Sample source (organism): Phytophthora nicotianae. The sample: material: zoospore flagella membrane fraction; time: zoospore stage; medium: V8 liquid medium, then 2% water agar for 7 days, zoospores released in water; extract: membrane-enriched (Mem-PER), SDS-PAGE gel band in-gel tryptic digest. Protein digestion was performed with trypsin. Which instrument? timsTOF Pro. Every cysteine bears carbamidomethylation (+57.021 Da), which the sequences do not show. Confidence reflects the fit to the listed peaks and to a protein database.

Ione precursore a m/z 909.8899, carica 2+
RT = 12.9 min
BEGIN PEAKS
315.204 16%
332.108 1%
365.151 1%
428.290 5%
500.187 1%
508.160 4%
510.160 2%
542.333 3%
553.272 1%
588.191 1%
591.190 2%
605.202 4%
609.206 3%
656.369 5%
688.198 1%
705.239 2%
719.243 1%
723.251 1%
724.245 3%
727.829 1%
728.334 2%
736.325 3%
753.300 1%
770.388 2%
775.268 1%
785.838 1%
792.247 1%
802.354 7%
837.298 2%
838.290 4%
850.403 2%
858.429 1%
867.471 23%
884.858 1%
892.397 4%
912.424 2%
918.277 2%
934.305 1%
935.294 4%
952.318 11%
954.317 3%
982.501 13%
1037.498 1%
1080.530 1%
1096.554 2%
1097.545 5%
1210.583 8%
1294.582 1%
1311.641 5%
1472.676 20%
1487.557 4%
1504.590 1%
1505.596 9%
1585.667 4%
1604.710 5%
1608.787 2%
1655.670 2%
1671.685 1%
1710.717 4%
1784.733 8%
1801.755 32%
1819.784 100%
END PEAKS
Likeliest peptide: DTMCTNNDPNNNLPAK (near certain, 99%)
PTMs: only the fixed ones
Formula: C71H115N23O29S2
Calculated mass: 1817.7672 Da
Explained intensity: 34%
Cleavage: one end was not made by the enzyme
Peak assignments: 315.204 (y_3), 428.290 (y_4), 542.333 (y_5), 656.369 (y_6), 867.471 (y_8), 982.501 (y_9), 1096.554 (y_10), 1210.583 (y_11), 1311.641 (y_12), 736.325 (y_13^2), 508.160 (b_4), 609.206 (b_5), 723.251 (b_6), 837.298 (b_7), 952.318 (b_8), 1504.590 (b_13), 727.829 (y_13-17^2), 1585.667 (y_14-17), 591.190 (b_5-18), 705.239 (b_6-18), 934.305 (b_8-18), 935.294 (b_8-17), 1487.557 (b_13-17), 1655.670 (b_15-17)